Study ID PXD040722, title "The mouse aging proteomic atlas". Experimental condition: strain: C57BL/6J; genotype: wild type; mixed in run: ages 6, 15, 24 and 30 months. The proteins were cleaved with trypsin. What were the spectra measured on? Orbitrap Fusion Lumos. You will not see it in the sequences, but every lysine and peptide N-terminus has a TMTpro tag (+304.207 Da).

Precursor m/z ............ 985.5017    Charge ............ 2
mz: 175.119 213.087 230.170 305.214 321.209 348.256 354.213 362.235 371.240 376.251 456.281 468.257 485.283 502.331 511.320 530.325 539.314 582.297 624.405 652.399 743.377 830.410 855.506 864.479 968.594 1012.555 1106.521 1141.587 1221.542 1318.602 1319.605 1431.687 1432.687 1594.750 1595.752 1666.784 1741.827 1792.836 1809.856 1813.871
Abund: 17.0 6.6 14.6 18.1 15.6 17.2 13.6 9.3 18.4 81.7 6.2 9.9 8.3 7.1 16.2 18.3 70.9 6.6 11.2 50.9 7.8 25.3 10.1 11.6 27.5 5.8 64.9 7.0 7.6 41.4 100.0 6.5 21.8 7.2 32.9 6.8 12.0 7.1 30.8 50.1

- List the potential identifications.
  AYLPDFESGSNNPVR
Reliability: near certain, 99%

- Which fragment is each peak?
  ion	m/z
y1	175.119
int. PD	213.087
cleaved tag	305.214
a1	348.256
y3-17	354.213
y3	371.240
b1	376.251
y4-17	468.257
y4	485.283
a2	511.320
b2	539.314
y5-17	582.297
a3	624.405
b3	652.399
y7	743.377
y8	830.410
b5	864.479
y10	1106.521
y11	1221.542
y12	1318.602
y13	1431.687
y14	1594.750

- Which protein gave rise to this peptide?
  Low-density lipoprotein receptor-related protein 2 (Lrp2, A2ARV4), residues 4120 to 4134.

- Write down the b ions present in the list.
  b1, b2, b3 and b5.

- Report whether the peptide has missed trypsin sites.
  No missed cleavages.

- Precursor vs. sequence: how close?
  Taking 985.5006 as the calculated m/z, the error equals +1.1 ppm.